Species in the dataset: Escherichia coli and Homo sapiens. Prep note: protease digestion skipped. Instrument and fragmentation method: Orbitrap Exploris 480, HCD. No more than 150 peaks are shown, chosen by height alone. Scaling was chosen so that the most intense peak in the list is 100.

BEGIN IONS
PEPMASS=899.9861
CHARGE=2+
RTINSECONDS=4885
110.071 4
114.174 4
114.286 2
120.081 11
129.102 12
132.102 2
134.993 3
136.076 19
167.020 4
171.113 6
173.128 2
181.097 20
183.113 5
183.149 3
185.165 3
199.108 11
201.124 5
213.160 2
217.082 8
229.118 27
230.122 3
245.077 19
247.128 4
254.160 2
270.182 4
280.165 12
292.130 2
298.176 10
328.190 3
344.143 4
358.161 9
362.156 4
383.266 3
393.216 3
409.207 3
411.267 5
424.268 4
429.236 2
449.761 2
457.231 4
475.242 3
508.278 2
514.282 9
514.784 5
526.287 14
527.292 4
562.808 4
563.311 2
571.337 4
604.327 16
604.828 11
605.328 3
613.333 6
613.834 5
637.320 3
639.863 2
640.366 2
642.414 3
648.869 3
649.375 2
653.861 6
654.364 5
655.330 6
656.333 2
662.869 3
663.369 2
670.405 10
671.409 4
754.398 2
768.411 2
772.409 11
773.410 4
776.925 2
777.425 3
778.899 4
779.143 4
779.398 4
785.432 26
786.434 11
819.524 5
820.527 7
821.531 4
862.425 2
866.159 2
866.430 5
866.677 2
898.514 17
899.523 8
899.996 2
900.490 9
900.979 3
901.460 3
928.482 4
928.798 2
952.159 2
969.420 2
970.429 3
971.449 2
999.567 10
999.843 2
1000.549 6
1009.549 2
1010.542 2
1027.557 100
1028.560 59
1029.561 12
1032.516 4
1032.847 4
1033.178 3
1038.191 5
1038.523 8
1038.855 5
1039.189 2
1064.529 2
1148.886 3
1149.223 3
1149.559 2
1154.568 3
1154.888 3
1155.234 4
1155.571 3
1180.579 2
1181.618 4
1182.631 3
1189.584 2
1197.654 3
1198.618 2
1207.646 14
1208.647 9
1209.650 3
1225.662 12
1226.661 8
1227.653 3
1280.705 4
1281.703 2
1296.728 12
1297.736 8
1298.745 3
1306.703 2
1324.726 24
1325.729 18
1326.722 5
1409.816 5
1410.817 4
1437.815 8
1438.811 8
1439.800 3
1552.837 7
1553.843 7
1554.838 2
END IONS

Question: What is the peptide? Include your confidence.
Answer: PRAVFVDLEPTVIDEV (secure)

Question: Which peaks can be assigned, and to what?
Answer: 1027.557 -> b9; 1028.560 -> b9 13C; 229.118 -> y2-H2O; 785.432 -> b7; 1324.726 -> b12; 181.097 -> int(PT-H2O); 245.077 -> int(DE); 1325.729 -> b12 13C; 604.327 -> b11-H2O 2+; 526.287 -> int(PTVID); 1207.646 -> b11-H2O; 1225.662 -> b11; 1029.561 -> b9 13C2; 280.165 -> int(PTV-H2O); 1296.728 -> a12; 772.409 -> y7; 120.081 -> imm(F); 604.828 -> b11-H2O 2+ 13C; 786.434 -> b7 13C; 199.108 -> int(PT); 670.405 -> b6; 298.176 -> int(PTV); 999.567 -> a9; 1208.647 -> b11-H2O 13C; 358.161 -> int(DLE); 514.282 -> b9 2+; 1226.661 -> b11 13C; 1297.736 -> a12 13C; 1437.815 -> b13; 1438.811 -> b13 13C; 217.082 -> int(DE-CO); 1552.837 -> b14; 1553.843 -> b14 13C; 613.333 -> b11 2+; 171.113 -> int(AV); 655.330 -> int(PTVIDE); 653.861 -> b12-H2O 2+; 613.834 -> b11 2+ 13C; 183.113 -> int(TV-H2O); 654.364 -> b12-H2O 2+ 13C; 514.784 -> b9 2+ 13C; 201.124 -> int(TV); 1326.722 -> b12 13C2; 1409.816 -> a13; 362.156 -> y3; 424.268 -> b4; 773.410 -> y7 13C; 671.409 -> b6 13C; 562.808 -> b10 2+; 247.128 -> y2; 571.337 -> b5; 1410.817 -> a13 13C; 344.143 -> y3-H2O; 527.292 -> int(PTVID) 13C; 457.231 -> y4-H2O; 475.242 -> y4; 605.328 -> b11-H2O 2+ 13C2; 777.425 -> b14 2+ 13C; 662.869 -> b12 2+; 1209.650 -> b11-H2O 13C2; 185.165 -> int(VI-CO); 328.190 -> int(VDL); 230.122 -> y2-H2O 13C; 1298.745 -> a12 13C2; 1227.653 -> b11 13C2; 642.414 -> a6; 754.398 -> y7-H2O; 776.925 -> b14 2+; 563.311 -> b10 2+ 13C; 768.411 -> b7-NH3; 1554.838 -> b14 13C2; 449.761 -> b8 2+; 663.369 -> b12 2+ 13C; 254.160 -> b2; 213.160 -> int(VI); 656.333 -> int(PTVIDE) 13C; 173.128 -> int(TV-CO); 1009.549 -> b9-H2O; 429.236 -> int(TVID)

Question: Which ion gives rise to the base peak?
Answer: At m/z 1027.557: b9, corresponding to the first 9 residues (PRAVFVDLE), charge 1+.

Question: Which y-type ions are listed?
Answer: y2, y3, y4 and y7.